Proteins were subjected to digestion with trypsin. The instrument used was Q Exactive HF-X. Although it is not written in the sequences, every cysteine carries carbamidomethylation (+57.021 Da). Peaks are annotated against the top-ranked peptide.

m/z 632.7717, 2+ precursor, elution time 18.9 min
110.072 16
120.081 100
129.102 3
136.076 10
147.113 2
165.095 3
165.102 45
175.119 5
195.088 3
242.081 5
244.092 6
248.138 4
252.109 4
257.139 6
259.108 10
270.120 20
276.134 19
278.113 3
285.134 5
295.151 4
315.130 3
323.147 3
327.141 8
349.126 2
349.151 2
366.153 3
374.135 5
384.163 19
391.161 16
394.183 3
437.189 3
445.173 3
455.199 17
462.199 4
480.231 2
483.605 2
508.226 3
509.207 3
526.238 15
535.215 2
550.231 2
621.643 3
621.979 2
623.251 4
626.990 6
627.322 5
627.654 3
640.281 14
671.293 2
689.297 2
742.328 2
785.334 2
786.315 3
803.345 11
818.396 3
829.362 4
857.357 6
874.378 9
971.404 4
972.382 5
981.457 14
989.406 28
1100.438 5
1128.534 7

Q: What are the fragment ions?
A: 270.120 is y2 +HN, 327.141 is y3 +G, 384.163 is y4 +G, 455.199 is y5 +A, 526.238 is y6 +A, 640.281 is y7 +N, 803.345 is y8 +Y, 874.378 is y9 +A, 989.406 is y10 +D, 276.134 is b2 +FQ, 391.161 is b3 +D, 462.199 is b4 +A, 252.109 is y2-H2O, 366.153 is y4-H2O, 509.207 is y6-NH3, 623.251 is y7-NH3, 786.315 is y8-NH3, 857.357 is y9-NH3, 971.404 is y10-H2O, 972.382 is y10-NH3, 1100.438 is y11-NH3, 550.231 is y11-H2O²⁺, 259.108 is b2-NH3, 374.135 is b3-NH3, 445.173 is b4-NH3, 248.138 is a2, 195.088 is internal GH, 244.092 is internal QD, 278.113 is internal YN, 315.130 is internal QDA, 323.147 is internal AGGH, 349.151 is internal AYN, 110.072 is imm. H, 120.081 is imm. F, 136.076 is imm. Y

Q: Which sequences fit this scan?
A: FQDAYNAAGGHN
Reliability: 0.99

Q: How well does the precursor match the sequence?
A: The m/z should be 632.7707 in theory, so the error is +1.6 ppm.

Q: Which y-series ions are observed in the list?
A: y2, y3, y4, y5, y6, y7, y8, y9 and y10.

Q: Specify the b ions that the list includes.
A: b2, b3 and b4.

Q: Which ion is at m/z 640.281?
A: The identity of the m/z 640.281 peak is y7: the last 7 residues (NAAGGHN), charge 1+.